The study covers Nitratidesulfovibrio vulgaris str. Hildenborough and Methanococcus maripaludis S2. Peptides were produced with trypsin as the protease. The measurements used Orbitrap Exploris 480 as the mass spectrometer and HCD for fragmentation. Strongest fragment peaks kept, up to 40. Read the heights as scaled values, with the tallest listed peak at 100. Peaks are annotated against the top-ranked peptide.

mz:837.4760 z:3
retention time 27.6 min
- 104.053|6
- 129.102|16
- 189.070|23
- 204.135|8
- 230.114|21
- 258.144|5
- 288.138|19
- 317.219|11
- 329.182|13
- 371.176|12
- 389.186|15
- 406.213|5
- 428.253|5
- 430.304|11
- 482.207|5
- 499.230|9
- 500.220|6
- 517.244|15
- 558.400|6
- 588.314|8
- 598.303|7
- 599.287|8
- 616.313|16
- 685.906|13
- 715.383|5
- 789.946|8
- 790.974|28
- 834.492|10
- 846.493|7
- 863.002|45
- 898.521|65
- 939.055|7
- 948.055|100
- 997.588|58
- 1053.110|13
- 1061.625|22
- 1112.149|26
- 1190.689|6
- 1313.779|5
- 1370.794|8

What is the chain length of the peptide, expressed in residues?
25 residues in total.

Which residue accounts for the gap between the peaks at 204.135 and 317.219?
Delta = 113.084; match: leucine or isoleucine (L/I) (residue mass 113.084).

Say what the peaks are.
104.053 imm M; 129.102 y1-18; 189.070 b2; 204.135 y2; 230.114 internal TQ; 258.144 internal GVT; 288.138 b3; 317.219 y3; 329.182 internal VTQ; 371.176 b4-18; 389.186 b4; 428.253 internal VTQV; 430.304 y4; 499.230 b5-18; 500.220 b5-17; 517.244 b5; 558.400 y5; 598.303 b6-18; 599.287 b6-17; 616.313 b6; 685.906 y13^2+; 715.383 b7; 790.974 y15^2+; 834.492 y16^2+; 863.002 y17^2+; 898.521 y18^2+; 939.055 y19-18^2+; 948.055 y19^2+; 997.588 y20^2+; 1053.110 y21-17^2+; 1061.625 y21^2+; 1112.149 y22^2+; 1313.779 y12; 1370.794 y13

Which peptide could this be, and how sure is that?
MGVTQVVAGSPIGPNKDTSIKLIGK - firm

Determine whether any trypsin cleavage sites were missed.
The sequence shows 2: after K16 and K21.

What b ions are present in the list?
b2, b3, b4, b5, b6 and b7.

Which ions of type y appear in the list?
y2, y3, y4, y5, y12, y13, y15, y16, y17, y18, y19, y20, y21 and y22.

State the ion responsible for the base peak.
m/z 948.055 is due to y19^2+, that is, the last 19 residues (VAGSPIGPNKDTSIKLIGK), charge 2+.